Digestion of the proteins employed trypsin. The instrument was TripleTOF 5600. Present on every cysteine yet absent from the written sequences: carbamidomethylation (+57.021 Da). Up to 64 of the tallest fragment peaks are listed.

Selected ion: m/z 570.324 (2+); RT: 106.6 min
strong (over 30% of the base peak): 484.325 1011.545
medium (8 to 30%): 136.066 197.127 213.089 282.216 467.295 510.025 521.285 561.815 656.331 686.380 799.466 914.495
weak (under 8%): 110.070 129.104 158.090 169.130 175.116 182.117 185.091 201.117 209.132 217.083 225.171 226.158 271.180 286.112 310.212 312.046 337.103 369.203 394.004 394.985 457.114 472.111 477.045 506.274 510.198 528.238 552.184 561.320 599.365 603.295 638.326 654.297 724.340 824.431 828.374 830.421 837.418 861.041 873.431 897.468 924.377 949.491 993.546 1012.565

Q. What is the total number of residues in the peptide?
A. Its length is 10 residues.

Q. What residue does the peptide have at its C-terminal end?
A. Residue: arginine (R).

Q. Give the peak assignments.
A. {"158.090": "y1-17", "175.116": "y1", "197.127": "PV internal", "209.132": "b2-17", "226.158": "b2", "271.180": "y2-17", "310.212": "PVL internal", "467.295": "y4-17", "484.325": "y4", "506.274": "y9(2+)", "561.320": "prec-18(2+)", "561.815": "prec-17(2+)", "638.326": "b6-18", "656.331": "b6", "686.380": "y6", "799.466": "y7", "897.468": "y8-17", "914.495": "y8", "993.546": "y9-18", "1011.545": "y9"}

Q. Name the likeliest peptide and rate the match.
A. KPDLSDPVLR
Conf.: firm

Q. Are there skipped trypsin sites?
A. None were missed.

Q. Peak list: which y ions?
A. y1, y4, y6, y7, y8 and y9.